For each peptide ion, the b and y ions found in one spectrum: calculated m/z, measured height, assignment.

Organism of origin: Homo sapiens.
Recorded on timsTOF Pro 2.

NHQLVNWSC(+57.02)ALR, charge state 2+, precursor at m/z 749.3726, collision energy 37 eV
252.109 585 b(2)
359.240 538 y(3)
380.168 491 b(3)
592.320 662 b(5)
606.303 999 y(5)
706.363 402 b(6)
792.382 443 y(6)
892.442 290 b(7)
906.425 408 y(7)
1005.493 739 y(8)
1118.578 751 y(9)
1246.636 307 y(10)

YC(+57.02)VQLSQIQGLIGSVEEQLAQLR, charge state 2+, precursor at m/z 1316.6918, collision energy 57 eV
416.262 744 y(3)
664.312 758 b(5)
751.344 744 b(6)
986.527 366 y(8)
992.487 999 b(8)
1290.651 464 b(11)
1342.733 607 y(12)

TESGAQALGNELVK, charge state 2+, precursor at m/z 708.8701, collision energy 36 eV
446.188 418 b(5)
488.308 365 y(4)
574.247 322 b(6)
645.284 380 b(7)
659.372 994 y(6)
772.456 999 y(7)
843.493 671 y(8)
971.552 196 y(9)
1099.611 333 y(11)
1186.643 360 y(12)

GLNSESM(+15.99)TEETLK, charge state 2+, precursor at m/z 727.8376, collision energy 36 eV
260.197 611 y(2)
285.156 999 b(3)
361.245 169 y(3)
372.188 666 b(4)
490.287 535 y(4)
501.230 366 b(5)
619.330 611 y(5)
720.377 339 y(6)
867.413 797 y(7)
954.445 339 y(8)
1083.487 339 y(9)
1170.519 328 y(10)
1284.562 344 y(11)

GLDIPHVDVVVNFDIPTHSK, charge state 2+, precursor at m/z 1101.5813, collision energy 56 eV
472.251 444 y(4)
569.304 999 y(5)
633.336 691 b(6)
732.404 222 b(7)
847.431 214 b(8)
1045.568 119 b(10)
1144.636 197 b(11)
1157.595 271 y(10)
1355.732 354 y(12)

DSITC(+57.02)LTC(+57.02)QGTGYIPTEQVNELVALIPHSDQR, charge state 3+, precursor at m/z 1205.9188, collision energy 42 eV
303.178 575 y(2)
417.198 496 b(4)
505.237 699 y(4)
577.229 237 b(5)
642.295 165 y(5)
689.378 687 y(12)++
690.313 999 b(6)
739.348 736 y(6)
746.399 90 y(13)++
791.360 398 b(7)
852.432 357 y(7)
951.391 237 b(8)
965.516 282 y(8)
1023.534 969 y(18)++
1036.553 680 y(9)
1079.450 38 b(9)
1080.076 240 y(19)++
1136.471 207 b(10)
1237.519 199 b(11)
1333.183 436 y(24)++
1463.722 454 y(26)++

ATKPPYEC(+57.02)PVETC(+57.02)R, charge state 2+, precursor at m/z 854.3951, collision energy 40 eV
495.293 708 b(5)
565.240 715 y(4)
761.361 867 y(6)
787.398 463 b(7)
1050.434 999 y(8)
1213.498 430 y(9)
1310.550 463 y(10)

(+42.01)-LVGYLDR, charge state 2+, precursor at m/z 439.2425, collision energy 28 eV
290.146 242 y(2)
312.192 214 b(3)
475.255 144 b(4)
566.293 999 y(4)
588.339 184 b(5)
703.366 179 b(6)
722.383 209 y(6)

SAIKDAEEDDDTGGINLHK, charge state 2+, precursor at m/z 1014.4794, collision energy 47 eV
515.282 725 b(5)
586.320 936 b(6)
715.362 999 b(7)
839.473 526 y(8)
954.500 568 y(9)
959.432 484 b(9)
1069.527 315 y(10)
1313.597 620 y(12)

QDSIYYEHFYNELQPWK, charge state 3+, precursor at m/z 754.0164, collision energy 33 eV
430.245 485 y(3)
444.209 508 b(4)
518.722 757 b(8)++
558.303 520 y(4)
592.256 367 b(9)++
671.388 603 y(5)
681.336 969 y(10)++
730.810 438 b(11)++
745.857 668 y(11)++
795.331 999 b(12)++
827.388 485 y(12)++
908.920 355 y(13)++
914.473 160 y(7)
965.462 786 y(14)++
1008.978 597 y(15)++
1066.492 650 y(16)++
1224.605 53 y(9)
1460.612 479 b(11)
1490.706 296 y(11)